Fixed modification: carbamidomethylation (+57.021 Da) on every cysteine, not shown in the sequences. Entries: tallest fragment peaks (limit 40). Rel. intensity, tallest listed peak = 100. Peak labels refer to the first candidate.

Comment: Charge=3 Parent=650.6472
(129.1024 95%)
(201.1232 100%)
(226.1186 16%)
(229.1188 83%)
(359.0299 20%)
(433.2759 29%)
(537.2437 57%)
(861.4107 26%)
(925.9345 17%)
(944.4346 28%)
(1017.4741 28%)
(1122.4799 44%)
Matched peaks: y1-H2O at 129.1024; a2 at 201.1232; b2 at 229.1188; y4 at 433.2759; y16++ at 861.4107; y17++ at 925.9345; y10 at 1122.4799
Potential peptides:
#1 VEASDKVVTNDEDDTGKK: 0.60
#2 another sequence or form: 0.40
Neutral mass: 1948.920 Da

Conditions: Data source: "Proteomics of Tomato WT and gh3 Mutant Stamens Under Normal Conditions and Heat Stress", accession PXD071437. Taxon: Solanum lycopersicum. Conditions of this sample: strain: Micro-Tom; material: stamens from 10 mm floral buds. Enzyme used for proteolysis: trypsin. Instrument: Q Exactive.